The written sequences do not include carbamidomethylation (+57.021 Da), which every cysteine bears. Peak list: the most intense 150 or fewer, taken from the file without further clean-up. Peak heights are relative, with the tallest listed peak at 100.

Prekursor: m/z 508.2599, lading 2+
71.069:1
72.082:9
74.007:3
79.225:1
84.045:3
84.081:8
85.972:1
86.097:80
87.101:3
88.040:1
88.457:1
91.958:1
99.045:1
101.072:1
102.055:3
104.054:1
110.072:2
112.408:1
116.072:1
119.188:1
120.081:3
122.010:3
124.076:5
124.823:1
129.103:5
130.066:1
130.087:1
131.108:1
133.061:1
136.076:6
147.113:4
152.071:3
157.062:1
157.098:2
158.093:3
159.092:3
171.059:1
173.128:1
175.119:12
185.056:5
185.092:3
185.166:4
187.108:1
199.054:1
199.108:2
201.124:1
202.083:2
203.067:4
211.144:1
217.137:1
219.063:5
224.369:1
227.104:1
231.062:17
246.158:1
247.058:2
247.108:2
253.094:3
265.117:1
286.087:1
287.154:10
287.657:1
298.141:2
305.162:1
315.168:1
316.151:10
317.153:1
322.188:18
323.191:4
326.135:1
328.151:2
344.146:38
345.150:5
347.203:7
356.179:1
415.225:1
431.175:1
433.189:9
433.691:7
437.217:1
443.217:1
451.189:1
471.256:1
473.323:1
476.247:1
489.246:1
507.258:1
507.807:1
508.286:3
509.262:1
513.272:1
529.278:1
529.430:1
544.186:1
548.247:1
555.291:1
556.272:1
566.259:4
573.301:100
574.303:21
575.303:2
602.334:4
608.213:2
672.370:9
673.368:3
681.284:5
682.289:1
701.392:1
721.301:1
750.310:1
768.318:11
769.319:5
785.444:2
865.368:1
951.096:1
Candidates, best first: {"DDLVPETAR": "98%"}
Molecular formula: C42H70N12O17
Theoretical neutral mass: 1014.4982 Da
Cleavages seen: 7 of 8
From protein: Zinc finger protein 512B (ZNF512B, Q96KM6)
Position in protein: 713-721
Organism: Homo sapiens
Measured neutral mass: 1014.505 Da
Order taken from the database: none
Marked peaks: immonium V at 72.08 | immonium E-H2O at 84.05 | immonium L/I at 86.10 | immonium L/I iso1 at 87.10 | a1 at 88.04 | immonium E at 102.06 | y1-NH3 at 158.09 | y1 at 175.12 | internal PE-CO at 199.11 | a2 at 203.07 | internal PE at 227.10 | b2 at 231.06 | y2 at 246.16 | y5(2+) at 287.15 | y5(2+) iso1 at 287.66 | a3 at 316.15 | a3 iso1 at 317.15 | b3-H2O at 326.14 | internal PET at 328.15 | b3 at 344.15 | b3 iso1 at 345.15 | y3 at 347.20 | b4 at 443.22 | y4 at 476.25 | y5-H2O at 555.29 | y5-NH3 at 556.27 | y5 at 573.30 | y5 iso1 at 574.30 | y5 iso2 at 575.30 | y6 at 672.37 | y6 iso1 at 673.37

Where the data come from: The sample originates from Homo sapiens. Conditions of this sample: treatment: SP1 motif DNA; method: label-free; digestion: trypsin and LysC. Proteins were digested with trypsin. These are HCD spectra.